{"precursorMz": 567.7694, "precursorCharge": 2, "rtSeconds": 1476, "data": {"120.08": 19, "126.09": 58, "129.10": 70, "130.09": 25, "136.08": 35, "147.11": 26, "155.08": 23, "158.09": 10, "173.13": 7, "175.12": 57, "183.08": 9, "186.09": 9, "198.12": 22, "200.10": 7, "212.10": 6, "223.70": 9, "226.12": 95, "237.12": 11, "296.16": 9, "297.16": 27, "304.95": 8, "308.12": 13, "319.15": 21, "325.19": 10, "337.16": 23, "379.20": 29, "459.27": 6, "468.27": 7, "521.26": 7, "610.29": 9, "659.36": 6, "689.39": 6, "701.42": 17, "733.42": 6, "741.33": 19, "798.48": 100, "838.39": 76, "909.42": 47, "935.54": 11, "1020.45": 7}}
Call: PQAPMGSYQR
Conf.: 0.99
PTMs: none
Bonds covered: 5 of 9
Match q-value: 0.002
Precursor neutral mass: 1133.524 Da
Order not fixed by the main ion series: P1-Q2, G6-Q9
Peak identities: {"226.12": "b2", "838.39": "y7", "175.12": "y1", "909.42": "y8", "136.08": "imm. Y", "297.16": "b3", "198.12": "a2", "741.33": "y6", "308.12": "internal-GSY", "158.09": "y1-NH3", "610.29": "y5", "1020.45": "y9-NH3", "200.10": "internal-QA"}

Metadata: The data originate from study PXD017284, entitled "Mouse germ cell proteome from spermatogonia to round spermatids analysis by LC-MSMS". The sample was sourced from Mus musculus. The sample: material: male germ cells; fraction: fraction 3. Digestion: trypsin. Instrument and fragmentation method: Q Exactive HF, HCD.